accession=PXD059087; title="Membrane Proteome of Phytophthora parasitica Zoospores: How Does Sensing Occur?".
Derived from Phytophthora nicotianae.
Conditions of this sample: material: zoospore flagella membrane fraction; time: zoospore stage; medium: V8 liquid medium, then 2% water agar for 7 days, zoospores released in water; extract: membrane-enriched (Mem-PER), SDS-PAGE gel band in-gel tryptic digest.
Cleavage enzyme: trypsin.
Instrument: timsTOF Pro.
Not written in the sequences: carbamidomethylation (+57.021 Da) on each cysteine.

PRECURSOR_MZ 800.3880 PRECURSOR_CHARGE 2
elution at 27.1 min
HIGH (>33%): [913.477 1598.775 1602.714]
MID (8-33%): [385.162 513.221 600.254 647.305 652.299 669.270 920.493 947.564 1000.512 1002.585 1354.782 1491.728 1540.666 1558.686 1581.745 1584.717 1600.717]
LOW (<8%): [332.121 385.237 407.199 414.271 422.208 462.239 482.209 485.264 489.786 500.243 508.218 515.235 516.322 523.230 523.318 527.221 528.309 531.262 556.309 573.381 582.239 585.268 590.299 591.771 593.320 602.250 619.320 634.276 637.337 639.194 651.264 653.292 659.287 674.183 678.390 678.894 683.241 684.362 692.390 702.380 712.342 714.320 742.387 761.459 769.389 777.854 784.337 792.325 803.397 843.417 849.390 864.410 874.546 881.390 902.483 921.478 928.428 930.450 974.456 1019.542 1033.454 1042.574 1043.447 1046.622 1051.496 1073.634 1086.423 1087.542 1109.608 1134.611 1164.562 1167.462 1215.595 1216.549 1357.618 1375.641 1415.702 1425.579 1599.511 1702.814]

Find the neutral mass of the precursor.
First m/z − 1.00728, then × 2: 1598.761 Da.

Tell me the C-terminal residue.
It is arginine (R).

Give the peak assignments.
ion	m/z
y4	516.322
y6	702.380
y8	913.477
y9	1000.512
y10	1087.542
y11	1215.595
y12	1375.641
b3	385.162
b4	513.221
b5	600.254
b7	784.337
y6-H2O	684.362
y12-H2O	1357.618
b5-H2O	582.239
b6-H2O	669.270

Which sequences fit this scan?
1) [Gln->pyro-Glu]-QLCQSSPNGEEVLR | good

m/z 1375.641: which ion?
The peak at m/z 1375.641 is assigned to y12, which represents the last 12 residues (CQSSPNGEEVLR), charge 1+.

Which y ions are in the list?
y4, y6, y8, y9, y10, y11 and y12.

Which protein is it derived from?
AP-2 complex subunit alpha (AM588_10003285, W2JM12), residues 613 to 626; number of other genes with the same peptide: 1.

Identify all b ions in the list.
b3, b4, b5 and b7.